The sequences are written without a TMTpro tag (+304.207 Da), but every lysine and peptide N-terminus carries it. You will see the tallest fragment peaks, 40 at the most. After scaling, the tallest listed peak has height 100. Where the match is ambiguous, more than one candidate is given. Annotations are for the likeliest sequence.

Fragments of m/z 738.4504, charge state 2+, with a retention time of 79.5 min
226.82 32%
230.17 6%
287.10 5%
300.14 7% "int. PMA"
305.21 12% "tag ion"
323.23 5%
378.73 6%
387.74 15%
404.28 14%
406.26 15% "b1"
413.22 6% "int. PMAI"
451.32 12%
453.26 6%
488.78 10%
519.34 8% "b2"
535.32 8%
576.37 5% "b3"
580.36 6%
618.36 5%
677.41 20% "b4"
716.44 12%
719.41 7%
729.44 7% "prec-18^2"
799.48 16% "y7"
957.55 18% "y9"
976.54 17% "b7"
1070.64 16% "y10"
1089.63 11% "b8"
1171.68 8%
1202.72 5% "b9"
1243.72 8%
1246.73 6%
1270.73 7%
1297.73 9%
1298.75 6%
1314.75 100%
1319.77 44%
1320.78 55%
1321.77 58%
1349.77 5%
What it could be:
* TLGTPMAIIVR: 99%
Error: -0.2 ppm
Share of listed intensity explained: 27%
From protein: Chorismate synthase (aroC, Q6MHP7)
Location: 79-89
Residues whose order the peaks leave open: P5-A7, V10-R11

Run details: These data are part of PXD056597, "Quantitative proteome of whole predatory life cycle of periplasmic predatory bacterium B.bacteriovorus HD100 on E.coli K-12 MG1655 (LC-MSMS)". Organism: Bdellovibrio bacteriovorus HD100. Conditions of this sample: strain: HD100 and K-12 MG1655; material: cell pellet; genotype: wild type; medium: Ca/HEPES buffer. The proteins underwent trypsin digestion. The data come from Orbitrap Fusion Lumos.